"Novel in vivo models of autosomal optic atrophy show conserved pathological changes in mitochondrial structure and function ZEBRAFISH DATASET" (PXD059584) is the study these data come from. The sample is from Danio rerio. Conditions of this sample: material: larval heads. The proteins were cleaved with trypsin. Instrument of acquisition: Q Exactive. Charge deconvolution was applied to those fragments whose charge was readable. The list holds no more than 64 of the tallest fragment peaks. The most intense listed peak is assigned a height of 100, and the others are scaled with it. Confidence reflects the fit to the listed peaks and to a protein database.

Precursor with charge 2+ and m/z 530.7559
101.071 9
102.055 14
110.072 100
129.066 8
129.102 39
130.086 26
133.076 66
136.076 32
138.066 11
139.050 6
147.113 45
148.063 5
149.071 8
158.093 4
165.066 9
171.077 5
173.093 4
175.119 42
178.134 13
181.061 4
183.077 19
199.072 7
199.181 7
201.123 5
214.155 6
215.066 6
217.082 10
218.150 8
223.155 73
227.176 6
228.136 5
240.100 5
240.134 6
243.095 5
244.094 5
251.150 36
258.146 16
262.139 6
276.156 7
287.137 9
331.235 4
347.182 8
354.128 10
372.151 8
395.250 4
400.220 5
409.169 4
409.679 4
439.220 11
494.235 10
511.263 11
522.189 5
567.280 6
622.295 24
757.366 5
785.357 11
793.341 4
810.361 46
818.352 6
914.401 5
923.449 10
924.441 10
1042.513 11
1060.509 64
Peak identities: 147.11 (y1 +K), 276.16 (y2 +E), 439.22 (y3 +Y), 567.28 (y4 +Q), 810.36 (y6 +NE), 923.45 (y7 +I), 251.15 (b2 +HI), 494.24 (b4 +NE), 622.30 (b5 +Q), 785.36 (b6 +Y), 914.40 (b7 +E), 129.10 (y1-18), 130.09 (y1-17), 258.15 (y2-18), 793.34 (y6-17), 347.18 (b3-18), 223.16 (a2), 757.37 (a6), 1060.51 (prec), 228.14 (internal IN), 244.09 (internal NE), 372.15 (internal NEQ), 101.07 (imm(Q)), 102.06 (imm(E)), 110.07 (imm(H)), 136.08 (imm(Y))
Shortlist:
1) HINEQYEK (confidence 99%)
PTMs: none | Chemical formula: C46H69N13O16 | Bonds covered: 6 of 7 | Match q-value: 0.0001 | From protein: Neuronal-specific septin-3 (septin3, A2BGU8) | Location: 157-164 | Order not shown by the fragments: N3-E4